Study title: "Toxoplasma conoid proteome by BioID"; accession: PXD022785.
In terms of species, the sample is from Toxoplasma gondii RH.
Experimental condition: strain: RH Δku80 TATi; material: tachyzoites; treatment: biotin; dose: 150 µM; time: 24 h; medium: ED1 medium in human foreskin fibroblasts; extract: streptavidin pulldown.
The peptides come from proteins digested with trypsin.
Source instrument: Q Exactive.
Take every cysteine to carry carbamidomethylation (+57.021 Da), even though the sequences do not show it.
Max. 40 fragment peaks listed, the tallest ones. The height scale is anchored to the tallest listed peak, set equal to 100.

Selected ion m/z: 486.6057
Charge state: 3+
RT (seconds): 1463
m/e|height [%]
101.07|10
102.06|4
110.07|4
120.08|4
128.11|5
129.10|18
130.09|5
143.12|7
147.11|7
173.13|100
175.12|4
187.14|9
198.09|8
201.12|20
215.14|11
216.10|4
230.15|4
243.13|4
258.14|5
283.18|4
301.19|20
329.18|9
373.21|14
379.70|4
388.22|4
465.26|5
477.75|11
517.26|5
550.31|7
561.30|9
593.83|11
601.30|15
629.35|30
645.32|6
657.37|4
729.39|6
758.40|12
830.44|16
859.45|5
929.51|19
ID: TVASGIVTKPMPEK, probability 0.99
PTMs: none | Elemental formula: C64H112N16O20S | Mass error: -0.5 ppm | From protein: Elongation factor Tu (BN1205_072470, B9PLT1) | Protein positions: 539-552 | Measured neutral mass: 1456.795 Da | Residues the ladder does not order: T1-V2, G5-I6, P10-M11, P12-E13
Peak assignments:
- 147.11: y1
- 373.21: y3
- 601.30: y5
- 729.39: y6
- 830.44: y7
- 929.51: y8
- 465.26: y8^2
- 550.31: y10^2
- 593.83: y11^2
- 629.35: y12^2
- 201.12: b2
- 129.10: y1-18
- 130.09: y1-17
- 258.14: y2-18
- 173.13: a2
- 198.09: internal ASG-18
- 216.10: internal ASG
- 230.15: internal TK
- 329.18: internal ASGI
- 102.06: imm(E)